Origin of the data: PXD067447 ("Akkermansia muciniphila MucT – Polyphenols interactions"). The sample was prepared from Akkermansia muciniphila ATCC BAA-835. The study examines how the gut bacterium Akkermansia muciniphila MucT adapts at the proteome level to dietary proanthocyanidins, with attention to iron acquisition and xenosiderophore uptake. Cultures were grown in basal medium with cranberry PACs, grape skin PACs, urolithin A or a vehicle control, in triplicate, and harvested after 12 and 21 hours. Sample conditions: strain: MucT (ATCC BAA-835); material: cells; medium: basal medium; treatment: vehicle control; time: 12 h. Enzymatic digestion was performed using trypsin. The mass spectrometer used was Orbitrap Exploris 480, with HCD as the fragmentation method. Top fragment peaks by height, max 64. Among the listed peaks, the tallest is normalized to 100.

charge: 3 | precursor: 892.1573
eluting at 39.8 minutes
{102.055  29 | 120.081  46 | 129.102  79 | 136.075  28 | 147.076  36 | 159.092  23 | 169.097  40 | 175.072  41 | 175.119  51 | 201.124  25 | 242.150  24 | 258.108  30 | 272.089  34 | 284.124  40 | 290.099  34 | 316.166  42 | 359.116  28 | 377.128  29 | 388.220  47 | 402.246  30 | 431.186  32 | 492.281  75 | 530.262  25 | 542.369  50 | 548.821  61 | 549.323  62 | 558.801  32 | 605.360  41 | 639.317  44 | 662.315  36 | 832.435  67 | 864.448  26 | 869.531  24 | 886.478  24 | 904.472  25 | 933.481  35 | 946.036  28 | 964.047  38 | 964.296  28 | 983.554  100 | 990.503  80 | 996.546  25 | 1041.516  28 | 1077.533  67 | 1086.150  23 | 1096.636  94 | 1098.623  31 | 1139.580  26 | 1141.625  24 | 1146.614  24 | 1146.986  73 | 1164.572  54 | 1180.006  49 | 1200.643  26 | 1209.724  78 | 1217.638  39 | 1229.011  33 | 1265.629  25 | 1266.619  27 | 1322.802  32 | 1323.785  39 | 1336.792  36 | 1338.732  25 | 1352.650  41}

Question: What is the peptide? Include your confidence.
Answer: RILLTEQEILLSTSSGTGLMEGAVR [confident]

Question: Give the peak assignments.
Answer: 983.55 = b8, 1096.64 = b9, 990.50 = y10, 1209.72 = b10, 492.28 = b8^2, 1077.53 = y11, 832.44 = y8, 549.32 = b9^2 13C, 548.82 = b9^2, 1164.57 = y12, 175.12 = y1, 605.36 = b10^2, 1352.65 = y14, 933.48 = y9, 1322.80 = b11, 402.25 = y4, 258.11 = int. EGA, 102.06 = imm(E), 530.26 = y11-18^2, 1265.63 = y13, 886.48 = p-17^3

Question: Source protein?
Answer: Alanine--glyoxylate transaminase (Amuc_0703, B2UQ05), residues 46 to 70.

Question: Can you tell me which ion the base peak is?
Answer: At m/z 983.554: b8, corresponding to the first 8 residues (RILLTEQE), charge 1+.

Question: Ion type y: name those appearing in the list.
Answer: y1, y4, y8, y9, y10, y11, y12, y13 and y14.

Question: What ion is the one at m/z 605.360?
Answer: It is b10^2 at m/z 605.360: the first 10 residues (RILLTEQEIL), charge 2+.